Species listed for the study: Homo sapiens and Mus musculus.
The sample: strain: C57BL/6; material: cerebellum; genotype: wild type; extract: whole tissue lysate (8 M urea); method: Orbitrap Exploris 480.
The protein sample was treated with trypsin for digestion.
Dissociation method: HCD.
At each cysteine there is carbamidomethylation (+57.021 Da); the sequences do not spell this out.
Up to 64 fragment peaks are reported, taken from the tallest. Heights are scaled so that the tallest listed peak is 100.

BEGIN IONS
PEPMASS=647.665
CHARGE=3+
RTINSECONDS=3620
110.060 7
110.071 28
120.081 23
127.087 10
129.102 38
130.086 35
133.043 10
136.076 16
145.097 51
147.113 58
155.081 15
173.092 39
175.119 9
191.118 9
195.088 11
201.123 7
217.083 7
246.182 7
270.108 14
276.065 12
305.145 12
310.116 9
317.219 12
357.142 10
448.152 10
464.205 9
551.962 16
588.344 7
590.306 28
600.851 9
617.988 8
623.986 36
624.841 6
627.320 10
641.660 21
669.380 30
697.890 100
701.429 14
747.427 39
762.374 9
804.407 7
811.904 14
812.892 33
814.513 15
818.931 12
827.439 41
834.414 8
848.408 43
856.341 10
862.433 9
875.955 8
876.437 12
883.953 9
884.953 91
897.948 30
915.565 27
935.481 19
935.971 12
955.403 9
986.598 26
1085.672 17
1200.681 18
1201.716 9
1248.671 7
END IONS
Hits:
* ATDCVGHDVATLLRDAVK, probability 0.99
PTMs: only the fixed ones
Formula: C81H137N25O28S
Monoisotopic mass: 1939.9786 Da
Matched intensity: 82%
Bond coverage: 16 of 17
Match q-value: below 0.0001
Source protein: Hexokinase-1 (Hk1, P17710)
Species: Mus musculus
Order not shown by the fragments: R14-D15
Fragment ions: y1 (147.113), y2 (246.182), y3 (317.219), y5 (588.344), y6 (701.429), y7 (814.513), y8 (915.565), y9 (986.598), y10 (1085.672), y11 (1200.681), y11²⁺ (600.851), y12²⁺ (669.380), y13²⁺ (697.890), y14²⁺ (747.427), y15²⁺ (827.439), y15³⁺ (551.962), y16²⁺ (884.953), y16³⁺ (590.306), y17²⁺ (935.481), y17³⁺ (623.986), b2 (173.092), b4 (448.152), b9 (955.403), b15²⁺ (812.892), b16²⁺ (848.408), b17²⁺ (897.948), y1-H2O (129.102), y1-NH3 (130.086), y15-NH3²⁺ (818.931), y16-H2O²⁺ (875.955), y16-NH3²⁺ (876.437), b2-H2O (155.081), b3-H2O (270.108), a2 (145.097), parent-H2O³⁺ (641.660), internal GH (195.088), internal TD (217.083), internal DC (276.065), internal GHD (310.116), H immonium (110.071), C(cam) immonium (133.043)